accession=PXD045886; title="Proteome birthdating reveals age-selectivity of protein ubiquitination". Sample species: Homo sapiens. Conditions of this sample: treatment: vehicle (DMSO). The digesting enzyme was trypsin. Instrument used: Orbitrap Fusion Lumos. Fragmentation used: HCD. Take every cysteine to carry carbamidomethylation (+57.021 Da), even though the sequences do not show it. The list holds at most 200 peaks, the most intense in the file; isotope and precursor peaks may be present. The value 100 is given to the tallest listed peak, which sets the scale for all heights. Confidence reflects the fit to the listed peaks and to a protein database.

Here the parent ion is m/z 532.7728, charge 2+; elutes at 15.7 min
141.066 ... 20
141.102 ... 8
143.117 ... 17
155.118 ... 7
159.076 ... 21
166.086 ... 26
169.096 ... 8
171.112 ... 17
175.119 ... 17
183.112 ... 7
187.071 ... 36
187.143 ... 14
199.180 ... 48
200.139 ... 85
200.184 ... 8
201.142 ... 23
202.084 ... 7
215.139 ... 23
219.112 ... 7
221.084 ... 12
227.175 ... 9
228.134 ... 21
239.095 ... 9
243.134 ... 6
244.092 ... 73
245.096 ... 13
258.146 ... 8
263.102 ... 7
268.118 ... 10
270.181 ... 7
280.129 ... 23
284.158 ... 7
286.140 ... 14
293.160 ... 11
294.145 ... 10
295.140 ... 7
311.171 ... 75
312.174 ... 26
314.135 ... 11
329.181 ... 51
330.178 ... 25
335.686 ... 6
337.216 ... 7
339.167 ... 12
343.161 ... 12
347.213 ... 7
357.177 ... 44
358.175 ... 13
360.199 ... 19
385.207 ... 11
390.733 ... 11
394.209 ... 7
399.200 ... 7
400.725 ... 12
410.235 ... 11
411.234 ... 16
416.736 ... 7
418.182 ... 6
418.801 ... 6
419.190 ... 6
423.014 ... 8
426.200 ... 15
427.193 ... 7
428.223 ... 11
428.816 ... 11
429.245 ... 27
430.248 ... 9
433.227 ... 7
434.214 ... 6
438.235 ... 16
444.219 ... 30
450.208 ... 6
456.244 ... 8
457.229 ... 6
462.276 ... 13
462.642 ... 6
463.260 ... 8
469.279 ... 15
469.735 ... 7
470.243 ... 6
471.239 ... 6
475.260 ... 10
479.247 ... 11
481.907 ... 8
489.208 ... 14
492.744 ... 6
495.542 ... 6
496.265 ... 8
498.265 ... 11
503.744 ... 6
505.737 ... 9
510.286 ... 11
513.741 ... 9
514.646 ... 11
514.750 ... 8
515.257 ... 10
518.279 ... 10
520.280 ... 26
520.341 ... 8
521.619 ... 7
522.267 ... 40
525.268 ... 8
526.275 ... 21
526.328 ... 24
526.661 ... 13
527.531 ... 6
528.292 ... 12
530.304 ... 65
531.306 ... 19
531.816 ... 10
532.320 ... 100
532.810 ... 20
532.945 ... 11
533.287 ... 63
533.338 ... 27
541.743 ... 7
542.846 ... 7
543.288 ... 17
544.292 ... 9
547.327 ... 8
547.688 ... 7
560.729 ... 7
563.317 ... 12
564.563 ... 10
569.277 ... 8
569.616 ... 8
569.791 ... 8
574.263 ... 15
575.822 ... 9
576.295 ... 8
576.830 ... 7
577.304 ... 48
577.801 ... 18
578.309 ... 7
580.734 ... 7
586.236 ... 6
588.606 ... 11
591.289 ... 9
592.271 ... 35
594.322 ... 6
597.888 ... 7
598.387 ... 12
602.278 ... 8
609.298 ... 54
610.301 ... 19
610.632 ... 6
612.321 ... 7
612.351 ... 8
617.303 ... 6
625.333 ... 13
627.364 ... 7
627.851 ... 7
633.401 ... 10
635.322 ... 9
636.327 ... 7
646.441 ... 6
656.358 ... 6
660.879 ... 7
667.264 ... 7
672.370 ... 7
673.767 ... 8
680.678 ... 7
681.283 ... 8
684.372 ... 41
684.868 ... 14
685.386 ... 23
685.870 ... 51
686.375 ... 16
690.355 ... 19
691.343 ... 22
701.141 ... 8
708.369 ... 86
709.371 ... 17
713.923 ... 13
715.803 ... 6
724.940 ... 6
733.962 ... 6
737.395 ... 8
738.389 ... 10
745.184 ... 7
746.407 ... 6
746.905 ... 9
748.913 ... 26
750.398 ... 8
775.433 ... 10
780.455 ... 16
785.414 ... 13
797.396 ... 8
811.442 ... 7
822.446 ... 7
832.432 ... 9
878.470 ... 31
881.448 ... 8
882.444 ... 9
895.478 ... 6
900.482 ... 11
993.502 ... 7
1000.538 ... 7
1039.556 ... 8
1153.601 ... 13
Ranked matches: {"ADGIVSK[+114.0429]NF": 0.99}
PTMs: a diglycine remnant of ubiquitin on K7; Elemental formula: C46H73N13O16; Precursor error: +1.1 ppm; Bonds covered: 8 of 8; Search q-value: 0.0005; Source protein: Small ribosomal subunit protein eS21 (RPS21, P63220); Location: 75-83
Annotation: 166.086 [y1]; 280.129 [y2]; 522.267 [y3]; 609.298 [y4]; 708.369 [y5]; 411.234 [y6^2+]; 878.470 [y7]; 993.502 [y8]; 187.071 [b2]; 244.092 [b3]; 357.177 [b4]; 456.244 [b5]; 785.414 [b7]; 263.102 [y2-NH3]; 591.289 [y4-H2O]; 592.271 [y4-NH3]; 690.355 [y5-H2O]; 691.343 [y5-NH3]; 339.167 [b4-H2O]; 438.235 [b5-H2O]; 525.268 [b6-H2O]; 881.448 [b8-H2O]; 159.076 [a2]; 329.181 [a4]; 270.181 [internal GIV]; 286.140 [internal DGI]; 385.207 [internal DGIV]; 429.245 [internal VSK[+114.0429]]; 444.219 [internal SK[+114.0429]N]; 543.288 [internal VSK[+114.0429]N]; 245.096 [b3 iso1]; 430.248 [internal VSK[+114.0429] iso1]; 544.292 [internal VSK[+114.0429]N iso1]; 610.301 [y4 iso1]; 709.371 [y5 iso1]; 882.444 [b8-H2O iso1]